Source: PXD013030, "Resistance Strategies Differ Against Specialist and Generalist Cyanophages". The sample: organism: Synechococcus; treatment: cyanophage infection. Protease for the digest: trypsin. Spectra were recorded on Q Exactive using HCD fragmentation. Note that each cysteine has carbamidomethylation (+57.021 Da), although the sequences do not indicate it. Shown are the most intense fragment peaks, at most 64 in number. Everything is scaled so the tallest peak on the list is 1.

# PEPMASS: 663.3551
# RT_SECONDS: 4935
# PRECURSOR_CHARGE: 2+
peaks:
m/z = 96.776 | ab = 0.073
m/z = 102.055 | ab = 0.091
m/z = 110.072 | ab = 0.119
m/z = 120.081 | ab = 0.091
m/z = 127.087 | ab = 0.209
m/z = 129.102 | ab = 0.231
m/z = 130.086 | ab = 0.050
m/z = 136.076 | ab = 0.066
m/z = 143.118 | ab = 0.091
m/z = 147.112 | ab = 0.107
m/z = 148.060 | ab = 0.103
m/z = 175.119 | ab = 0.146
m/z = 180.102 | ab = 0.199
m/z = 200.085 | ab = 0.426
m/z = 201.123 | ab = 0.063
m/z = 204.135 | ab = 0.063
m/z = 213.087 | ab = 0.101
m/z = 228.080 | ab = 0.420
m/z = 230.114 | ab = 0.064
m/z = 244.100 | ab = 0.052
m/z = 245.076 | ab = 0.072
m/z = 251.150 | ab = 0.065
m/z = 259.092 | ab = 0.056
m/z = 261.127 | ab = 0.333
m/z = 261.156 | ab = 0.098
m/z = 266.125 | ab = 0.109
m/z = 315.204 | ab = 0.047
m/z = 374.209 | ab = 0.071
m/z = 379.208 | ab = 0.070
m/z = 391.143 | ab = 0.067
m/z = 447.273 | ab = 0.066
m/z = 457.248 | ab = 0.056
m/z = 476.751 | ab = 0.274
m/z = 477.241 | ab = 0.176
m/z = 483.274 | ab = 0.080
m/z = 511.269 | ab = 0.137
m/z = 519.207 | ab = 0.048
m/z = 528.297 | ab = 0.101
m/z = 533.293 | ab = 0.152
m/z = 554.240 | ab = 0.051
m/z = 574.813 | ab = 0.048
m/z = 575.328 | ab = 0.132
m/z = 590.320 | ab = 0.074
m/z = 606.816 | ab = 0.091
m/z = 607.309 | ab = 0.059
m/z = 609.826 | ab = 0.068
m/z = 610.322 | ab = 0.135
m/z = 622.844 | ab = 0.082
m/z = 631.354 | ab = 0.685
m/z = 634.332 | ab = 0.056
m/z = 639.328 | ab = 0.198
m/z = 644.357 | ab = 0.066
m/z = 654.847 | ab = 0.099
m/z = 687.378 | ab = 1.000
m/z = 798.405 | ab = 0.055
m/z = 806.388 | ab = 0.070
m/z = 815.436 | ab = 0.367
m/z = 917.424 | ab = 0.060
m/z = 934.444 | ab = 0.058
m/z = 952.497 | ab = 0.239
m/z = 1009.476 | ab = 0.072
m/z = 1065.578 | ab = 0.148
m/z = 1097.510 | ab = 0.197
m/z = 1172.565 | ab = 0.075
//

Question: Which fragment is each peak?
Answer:
m/z 175.119: y1 +R
m/z 477.241: y5
m/z 590.320: y6 +L
m/z 687.378: y7 +P
m/z 815.436: y8 +Q
m/z 952.497: y9 +H
m/z 476.751: y9²⁺
m/z 1065.578: y10 +I
m/z 533.293: y10²⁺
m/z 606.816: y11²⁺ +M[Oxidation]
m/z 261.127: b2 +IM[Oxidation]
m/z 374.209: b3 +I
m/z 511.269: b4 +H
m/z 639.328: b5 +Q
m/z 798.405: y8-NH3
m/z 574.813: y11-CH4SO²⁺
m/z 447.273: b4-CH4SO
m/z 575.328: b5-CH4SO
m/z 483.274: a4
m/z 631.354: prec-CH4SO²⁺
m/z 251.150: internal-IH
m/z 266.125: internal-HQ
m/z 379.208: internal-IHQ
m/z 110.072: immonium H

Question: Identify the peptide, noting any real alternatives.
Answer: IM[Oxidation]IHQPLGGTSR
P(correct): 0.99

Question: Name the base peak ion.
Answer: m/z 687.378, ion y7, the last 7 residues (PLGGTSR), charge 1+.

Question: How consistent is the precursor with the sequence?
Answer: A theoretical m/z of 663.3534 puts the error at +2.6 ppm.

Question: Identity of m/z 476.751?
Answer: The ion y9²⁺ gives the peak at m/z 476.751; it corresponds to the last 9 residues (HQPLGGTSR), charge 2+.